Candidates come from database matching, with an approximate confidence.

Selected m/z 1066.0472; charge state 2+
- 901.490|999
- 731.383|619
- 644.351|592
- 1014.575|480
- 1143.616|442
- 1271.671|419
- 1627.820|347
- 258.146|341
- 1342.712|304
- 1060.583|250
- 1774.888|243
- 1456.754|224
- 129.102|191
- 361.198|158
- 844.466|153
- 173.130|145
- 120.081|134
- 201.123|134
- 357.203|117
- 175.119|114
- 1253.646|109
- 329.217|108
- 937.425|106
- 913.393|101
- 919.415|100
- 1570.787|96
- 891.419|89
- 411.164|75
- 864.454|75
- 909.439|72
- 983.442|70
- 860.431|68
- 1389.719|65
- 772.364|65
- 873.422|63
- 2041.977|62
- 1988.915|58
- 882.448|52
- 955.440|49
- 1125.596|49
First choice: SIGVFGNNAQEIGLSPSVWR - confident
Modified residues: none | Formula: C95H147N27O29 | Share of listed intensity explained: 77% | Cleavages seen: 16 of 19 | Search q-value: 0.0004 | Neutral mass: 2130.080 Da | Order taken from the database: S1-I2, P16-V18
Assigned peaks:
imm. F 120.081
a_2 173.130
y_1 175.119
b_2 201.123
b_3 258.146
y_2 361.198
y_5 644.351
y_6 731.383
b_8-NH3 772.364
y_7 844.466
b_9 860.431
y_8 901.490
y_9 1014.575
y_10-H2O 1125.596
y_10 1143.616
y_11 1271.671
y_12 1342.712
y_13 1456.754
y_14 1570.787
y_15 1627.820
y_16 1774.888

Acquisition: Digestion was done with trypsin.